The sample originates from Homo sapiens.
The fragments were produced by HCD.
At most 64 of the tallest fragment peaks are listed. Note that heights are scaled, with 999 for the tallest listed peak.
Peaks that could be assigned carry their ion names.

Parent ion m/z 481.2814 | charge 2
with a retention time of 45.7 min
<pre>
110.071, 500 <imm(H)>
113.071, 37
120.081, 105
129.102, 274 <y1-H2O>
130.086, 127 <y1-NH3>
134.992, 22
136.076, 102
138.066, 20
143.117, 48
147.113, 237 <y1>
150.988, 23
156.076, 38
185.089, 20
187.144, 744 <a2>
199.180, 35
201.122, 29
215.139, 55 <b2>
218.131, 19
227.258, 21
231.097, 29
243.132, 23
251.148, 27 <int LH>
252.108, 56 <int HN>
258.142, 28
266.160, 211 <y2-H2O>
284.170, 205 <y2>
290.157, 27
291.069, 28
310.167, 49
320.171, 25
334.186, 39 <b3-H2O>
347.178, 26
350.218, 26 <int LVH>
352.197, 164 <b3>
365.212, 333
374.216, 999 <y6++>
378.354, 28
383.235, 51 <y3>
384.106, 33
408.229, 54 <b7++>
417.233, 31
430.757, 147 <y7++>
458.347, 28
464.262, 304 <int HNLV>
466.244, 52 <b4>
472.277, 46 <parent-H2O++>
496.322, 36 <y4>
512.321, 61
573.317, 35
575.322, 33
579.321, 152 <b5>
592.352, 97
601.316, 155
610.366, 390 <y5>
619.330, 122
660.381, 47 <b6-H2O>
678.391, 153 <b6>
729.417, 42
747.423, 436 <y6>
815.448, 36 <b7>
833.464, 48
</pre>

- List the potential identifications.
  TLHNLVHK - 0.99

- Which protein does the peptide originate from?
  Protein canopy homolog 3 (CNPY3, Q9BT09), residues 132 to 139.

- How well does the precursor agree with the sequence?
  Error in ppm: -2.3 (calculated m/z 481.2825).

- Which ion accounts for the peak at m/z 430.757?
  Ion y7++ is the peak at m/z 430.757: the last 7 residues (LHNLVHK), charge 2+.

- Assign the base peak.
  The signal at m/z 374.216 is annotated y6++: the last 6 residues (HNLVHK), charge 2+.